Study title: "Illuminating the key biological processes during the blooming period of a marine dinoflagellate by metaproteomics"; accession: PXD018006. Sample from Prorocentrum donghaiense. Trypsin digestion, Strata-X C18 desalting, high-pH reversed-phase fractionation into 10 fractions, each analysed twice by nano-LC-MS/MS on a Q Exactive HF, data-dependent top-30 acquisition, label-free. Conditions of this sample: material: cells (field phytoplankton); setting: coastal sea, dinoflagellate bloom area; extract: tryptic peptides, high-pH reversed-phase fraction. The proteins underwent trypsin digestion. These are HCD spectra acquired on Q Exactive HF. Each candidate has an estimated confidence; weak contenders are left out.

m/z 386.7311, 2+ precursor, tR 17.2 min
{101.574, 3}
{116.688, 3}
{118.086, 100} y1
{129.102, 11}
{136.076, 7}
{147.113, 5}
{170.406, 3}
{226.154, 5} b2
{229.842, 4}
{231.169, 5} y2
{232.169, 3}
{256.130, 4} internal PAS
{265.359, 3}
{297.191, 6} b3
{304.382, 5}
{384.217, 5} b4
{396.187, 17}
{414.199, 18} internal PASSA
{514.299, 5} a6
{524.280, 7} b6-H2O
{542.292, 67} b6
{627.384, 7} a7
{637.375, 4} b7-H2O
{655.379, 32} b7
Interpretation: KPASSAIV
How sure: confident, 98%
Modifications: none | Elemental formula: C34H61N9O11 | Calculated mass: 771.4491 Da | Precursor mass error: -1.8 ppm | Share of listed intensity explained: 81% | Cleavages seen: 5 of 7 | Precursor neutral mass: 771.448 Da